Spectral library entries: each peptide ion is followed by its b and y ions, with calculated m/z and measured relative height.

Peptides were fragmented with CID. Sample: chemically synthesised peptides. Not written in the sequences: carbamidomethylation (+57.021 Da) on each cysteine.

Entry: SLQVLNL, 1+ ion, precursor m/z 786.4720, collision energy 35
329.182 / 16 (b3)
359.229 / 1 (y3)
428.250 / 32 (b4)
458.297 / 7 (y4)
541.334 / 100 (b5)
586.356 / 14 (y5)
655.377 / 56 (b6)

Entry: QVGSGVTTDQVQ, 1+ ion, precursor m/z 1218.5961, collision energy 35
374.203 / 2 (y3)
489.230 / 6 (y4)
528.278 / 8 (b6)
590.278 / 10 (y5)
629.325 / 4 (b7)
691.326 / 35 (y6)
730.373 / 6 (b8)
790.394 / 2 (y7)
845.400 / 46 (b9)
847.416 / 12 (y8)
934.448 / 10 (y9)
973.458 / 33 (b10)
991.469 / 90 (y10)
1072.527 / 100 (b11)
1090.537 / 6 (y11)

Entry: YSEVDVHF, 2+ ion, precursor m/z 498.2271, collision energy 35
166.086 / 20 (y1)
251.103 / 18 (b2)
303.145 / 7 (y2)
373.179 / 2 (y6(2+))
380.145 / 7 (b3)
402.214 / 20 (y3)
415.688 / 100 (b7(2+))
416.695 / 11 (y7(2+))
479.214 / 7 (b4)
517.241 / 18 (y4)
594.241 / 7 (b5)
616.309 / 20 (y5)
745.352 / 42 (y6)
830.368 / 16 (b7)
832.384 / 13 (y7)

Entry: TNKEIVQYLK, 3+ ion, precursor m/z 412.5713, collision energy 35
147.113 / 5 (y1)
216.098 / 8 (b2)
237.121 / 1 (b4(2+))
260.197 / 4 (y2)
276.163 / 11 (y4(2+))
293.663 / 6 (b5(2+))
325.697 / 29 (y5(2+))
343.198 / 33 (b6(2+))
344.193 / 2 (b3)
382.239 / 3 (y6(2+))
407.227 / 18 (b7(2+))
423.260 / 33 (y3)
473.235 / 8 (b4)
488.759 / 4 (b8(2+))
510.808 / 33 (y8(2+))
545.301 / 4 (b9(2+))
551.319 / 100 (y4)
567.830 / 42 (y9(2+))
586.320 / 33 (b5)
650.387 / 22 (y5)
685.388 / 8 (b6)
763.471 / 1 (y6)

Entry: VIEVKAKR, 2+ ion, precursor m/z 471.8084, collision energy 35
175.119 / 44 (y1)
213.160 / 36 (b2)
251.677 / 2 (y4(2+))
285.186 / 1 (b5(2+))
301.211 / 21 (y5(2+))
303.214 / 9 (y2)
320.705 / 2 (b6(2+))
342.202 / 43 (b3)
365.732 / 44 (y6(2+))
374.251 / 40 (y3)
384.753 / 2 (b7(2+))
422.274 / 58 (y7(2+))
441.271 / 27 (b4)
502.346 / 47 (y4)
569.366 / 3 (b5)
601.414 / 64 (y5)
640.403 / 12 (b6)
730.457 / 100 (y6)
768.498 / 19 (b7)
843.541 / 3 (y7)

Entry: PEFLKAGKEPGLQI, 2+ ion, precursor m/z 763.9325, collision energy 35
260.160 / 4 (y2)
374.171 / 4 (b3)
487.255 / 9 (b4)
520.809 / 9 (y10(2+))
527.319 / 74 (y5)
577.351 / 13 (y11(2+))
577.814 / 9 (b11(2+))
615.350 / 13 (b5)
634.356 / 13 (b12(2+))
650.885 / 57 (y12(2+))
656.361 / 26 (y6)
686.387 / 17 (b6)
698.385 / 100 (b13(2+))
715.406 / 22 (y13(2+))
743.409 / 17 (b7)
784.456 / 13 (y7)
841.478 / 52 (y8)
871.504 / 17 (b8)
912.515 / 83 (y9)
1000.546 / 26 (b9)
1040.610 / 35 (y10)
1153.694 / 17 (y11)
1154.620 / 13 (b11)
1267.704 / 17 (b12)
1300.762 / 4 (y12)

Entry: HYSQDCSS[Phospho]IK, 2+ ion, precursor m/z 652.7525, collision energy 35
260.197 / 9 (y2)
301.130 / 100 (b2)
388.162 / 6 (b3)
427.195 / 7 (y3)
459.175 / 2 (y7(2+))
514.227 / 5 (y4)
516.220 / 6 (b4)
523.158 / 4 (b8(2+))
579.700 / 23 (b9(2+))
584.223 / 28 (y9(2+))
631.247 / 76 (b5)
674.258 / 10 (y5)
789.285 / 9 (y6)
791.278 / 11 (b6)
878.310 / 7 (b7)
917.343 / 3 (y7)
1004.375 / 100 (y8)
1045.308 / 1 (b8)
1158.392 / 2 (b9)
1167.439 / 18 (y9)

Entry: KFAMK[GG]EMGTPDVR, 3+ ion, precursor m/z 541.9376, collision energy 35
175.119 / 4 (y1)
243.637 / 12 (y4(2+))
274.187 / 100 (y2)
276.171 / 6 (b2)
294.161 / 4 (y5(2+))
322.672 / 2 (y6(2+))
347.208 / 11 (b3)
360.697 / 4 (b5(2+))
388.192 / 3 (y7(2+))
389.214 / 4 (y3)
425.218 / 12 (b6(2+))
452.713 / 39 (y8(2+))
478.248 / 31 (b4)
486.267 / 64 (y4)
490.738 / 44 (b7(2+))
519.249 / 19 (b8(2+))
569.773 / 31 (b9(2+))
573.782 / 7 (y9(2+))
587.315 / 15 (y5)
618.299 / 5 (b10(2+))
639.302 / 7 (y10(2+))
644.336 / 69 (y6)
674.821 / 5 (y11(2+))
675.813 / 61 (b11(2+))
720.386 / 12 (b5)
725.347 / 2 (b12(2+))
748.355 / 19 (y12(2+))
775.377 / 14 (y7)
849.429 / 14 (b6)
904.419 / 3 (y8)
980.469 / 4 (b7)
1037.491 / 2 (b8)
1138.538 / 4 (b9)

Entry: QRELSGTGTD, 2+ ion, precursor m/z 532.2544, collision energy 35
235.092 / 8 (y2)
285.167 / 5 (b2)
292.114 / 10 (y3)
393.162 / 8 (y4)
414.210 / 3 (b3)
415.212 / 8 (b8(2+))
450.183 / 14 (y5)
465.736 / 100 (b9(2+))
468.225 / 8 (y9(2+))
527.294 / 8 (b4)
614.326 / 16 (b5)
650.299 / 2 (y7)
671.347 / 10 (b6)
772.395 / 24 (b7)
779.342 / 8 (y8)
829.416 / 14 (b8)
930.464 / 2 (b9)